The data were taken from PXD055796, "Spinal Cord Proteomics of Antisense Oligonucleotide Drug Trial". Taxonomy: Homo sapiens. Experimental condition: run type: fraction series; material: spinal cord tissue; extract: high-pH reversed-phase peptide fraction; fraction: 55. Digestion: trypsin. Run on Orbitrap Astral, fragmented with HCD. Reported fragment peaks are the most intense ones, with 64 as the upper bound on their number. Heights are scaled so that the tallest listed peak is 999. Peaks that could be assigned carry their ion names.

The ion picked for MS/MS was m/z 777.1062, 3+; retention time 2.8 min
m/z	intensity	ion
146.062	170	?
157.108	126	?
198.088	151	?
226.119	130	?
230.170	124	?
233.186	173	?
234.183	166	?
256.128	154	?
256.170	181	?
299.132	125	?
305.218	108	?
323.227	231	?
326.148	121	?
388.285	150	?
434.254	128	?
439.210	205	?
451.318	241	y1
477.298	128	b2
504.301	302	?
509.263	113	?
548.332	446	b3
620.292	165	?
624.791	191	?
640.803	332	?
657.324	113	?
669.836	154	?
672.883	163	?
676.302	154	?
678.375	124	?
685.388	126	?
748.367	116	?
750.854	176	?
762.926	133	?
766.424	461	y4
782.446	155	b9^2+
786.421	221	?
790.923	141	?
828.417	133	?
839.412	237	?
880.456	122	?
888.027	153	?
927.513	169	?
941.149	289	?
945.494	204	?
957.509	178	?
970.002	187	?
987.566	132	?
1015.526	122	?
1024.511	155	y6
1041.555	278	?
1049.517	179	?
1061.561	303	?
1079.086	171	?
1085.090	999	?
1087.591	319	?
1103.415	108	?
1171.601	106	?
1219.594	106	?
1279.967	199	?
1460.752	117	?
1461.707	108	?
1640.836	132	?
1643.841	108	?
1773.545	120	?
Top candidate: [TMTpro]-ATAPEVK[TMTpro]EEEGEK[TMTpro] [90%]
Formula: C83[13C]21H172N18[15N]6O34
Monoisotopic mass: 2328.2994 Da
Precursor mass error: -1.1 ppm
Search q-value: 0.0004
Species: Homo sapiens